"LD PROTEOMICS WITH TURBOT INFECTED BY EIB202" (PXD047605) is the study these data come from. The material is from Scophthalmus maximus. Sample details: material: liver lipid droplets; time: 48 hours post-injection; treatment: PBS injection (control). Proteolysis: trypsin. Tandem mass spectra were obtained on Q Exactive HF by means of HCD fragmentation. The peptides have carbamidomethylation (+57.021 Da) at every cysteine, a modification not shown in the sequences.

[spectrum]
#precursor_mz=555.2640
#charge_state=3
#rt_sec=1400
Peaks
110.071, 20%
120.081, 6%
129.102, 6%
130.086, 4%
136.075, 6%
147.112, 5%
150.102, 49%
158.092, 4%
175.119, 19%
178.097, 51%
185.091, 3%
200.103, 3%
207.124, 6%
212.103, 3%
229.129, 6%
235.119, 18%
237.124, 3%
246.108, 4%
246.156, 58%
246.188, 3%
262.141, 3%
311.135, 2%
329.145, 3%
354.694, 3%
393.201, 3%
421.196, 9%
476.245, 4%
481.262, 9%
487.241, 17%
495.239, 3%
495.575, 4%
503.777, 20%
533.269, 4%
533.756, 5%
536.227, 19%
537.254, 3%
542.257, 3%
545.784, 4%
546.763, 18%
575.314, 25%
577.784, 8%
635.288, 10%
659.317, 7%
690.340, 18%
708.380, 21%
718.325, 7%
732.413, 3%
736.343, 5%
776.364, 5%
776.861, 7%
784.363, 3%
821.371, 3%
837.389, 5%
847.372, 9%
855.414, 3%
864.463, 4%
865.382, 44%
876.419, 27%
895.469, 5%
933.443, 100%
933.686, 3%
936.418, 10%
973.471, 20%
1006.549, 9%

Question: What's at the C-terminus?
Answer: R, that is, arginine.

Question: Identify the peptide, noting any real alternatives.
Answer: SGTTYADLM(ox)PHDLAR - 0.99

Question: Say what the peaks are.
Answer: 246.156 [y2], 708.380 [y6], 110.071 [imm H], 175.119 [y1], 577.784 [y10^2], 659.317 [y11^2], 229.129 [y2-NH3], 136.075 [imm Y], 533.756 [y9-NH3^2], 158.092 [y1-NH3], 545.784 [y10-CH4SO^2], 476.245 [y8-NH3^2], 246.108 [b3], 495.239 [int LM(ox)PH], 855.414 [y7], 329.145 [b4-H2O], 354.694 [y6^2]

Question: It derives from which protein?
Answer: Trifunctional enzyme subunit beta, mitochondrial (SMAX5B_000114, A0A2U9CUL4), residues 66 to 80 (other genes whose proteins hold it: 1).

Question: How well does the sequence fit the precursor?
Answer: m/z calculated: 555.2630. Resulting error: +1.8 ppm.